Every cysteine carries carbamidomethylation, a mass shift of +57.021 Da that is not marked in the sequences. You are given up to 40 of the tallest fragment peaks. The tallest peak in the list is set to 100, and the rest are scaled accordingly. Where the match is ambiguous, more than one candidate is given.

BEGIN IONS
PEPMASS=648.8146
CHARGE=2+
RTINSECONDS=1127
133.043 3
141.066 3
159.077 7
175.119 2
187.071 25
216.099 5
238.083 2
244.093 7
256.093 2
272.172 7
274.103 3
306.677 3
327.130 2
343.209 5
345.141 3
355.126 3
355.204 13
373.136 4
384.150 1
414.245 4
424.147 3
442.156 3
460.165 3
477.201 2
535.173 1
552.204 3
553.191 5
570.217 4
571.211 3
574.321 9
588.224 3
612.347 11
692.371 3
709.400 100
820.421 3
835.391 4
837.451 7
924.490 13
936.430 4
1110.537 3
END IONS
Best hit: GEGESQPPTAAPR (99%)
Modified residues: none
Chemical formula: C53H85N17O21
Precursor mass error: +3.1 ppm
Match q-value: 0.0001
Residues the ladder does not order: G1-E2, P8-T9
Fragment assignments:
- a2, 159.077
- y1, 175.119
- b2, 187.071
- a3, 216.099
- b3, 244.093
- int(GES-H2O), 256.093
- y2, 272.172
- int(GES), 274.103
- y6++, 306.677
- y3, 343.209
- a4, 345.141
- b4-H2O, 355.126
- y7++, 355.204
- b4, 373.136
- y4, 414.245
- b5-H2O, 442.156
- b5, 460.165
- b6-H2O, 570.217
- b6, 588.224
- y6, 612.347
- y7-NH3, 692.371
- y7, 709.400
- y8, 837.451
- y9, 924.490

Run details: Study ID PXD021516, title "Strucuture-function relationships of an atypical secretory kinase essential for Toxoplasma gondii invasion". Species: Toxoplasma gondii GT1. Protein cleavage by trypsin. Run on Q Exactive Plus.